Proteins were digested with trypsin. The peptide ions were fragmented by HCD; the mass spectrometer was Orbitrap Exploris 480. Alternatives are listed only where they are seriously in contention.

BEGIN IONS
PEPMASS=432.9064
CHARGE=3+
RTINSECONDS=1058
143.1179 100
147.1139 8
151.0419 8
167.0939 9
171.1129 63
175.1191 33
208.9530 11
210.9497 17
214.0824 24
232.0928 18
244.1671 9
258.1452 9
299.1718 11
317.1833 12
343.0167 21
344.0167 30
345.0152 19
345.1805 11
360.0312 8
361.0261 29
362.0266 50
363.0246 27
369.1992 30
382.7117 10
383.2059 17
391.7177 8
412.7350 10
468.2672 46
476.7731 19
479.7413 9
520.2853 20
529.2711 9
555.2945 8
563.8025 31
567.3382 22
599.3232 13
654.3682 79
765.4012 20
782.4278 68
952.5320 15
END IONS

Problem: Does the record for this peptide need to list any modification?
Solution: Yes. Present: carbamidomethylation on H11.

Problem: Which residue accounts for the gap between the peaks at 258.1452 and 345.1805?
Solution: Subtraction gives 87.0353, which matches the residue mass of serine (S) (87.0320).

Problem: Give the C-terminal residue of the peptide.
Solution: That is arginine (R).

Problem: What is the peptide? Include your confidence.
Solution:
1. VASSGLQSVVH[+57.0215]R | 0.90

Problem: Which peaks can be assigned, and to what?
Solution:
m/z 143.1179: a2
m/z 654.3682: y5
m/z 782.4278: y6
m/z 171.1129: b2
m/z 468.2672: y3
m/z 175.1191: y1
m/z 563.8025: y10++
m/z 369.1992: y2
m/z 214.0824: int. SSG-H2O
m/z 567.3382: y4
m/z 765.4012: y6-NH3
m/z 520.2853: y9++
m/z 476.7731: y8++
m/z 232.0928: int. SSG
m/z 383.2059: y6-NH3++
m/z 952.5320: y8
m/z 599.3232: y11++
m/z 317.1833: a4
m/z 345.1805: b4
m/z 299.1718: int. GLQ
m/z 382.7117: y6-H2O++
m/z 258.1452: b3
m/z 391.7177: y6++
m/z 555.2945: y10-NH3++

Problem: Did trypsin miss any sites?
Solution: The peptide contains none.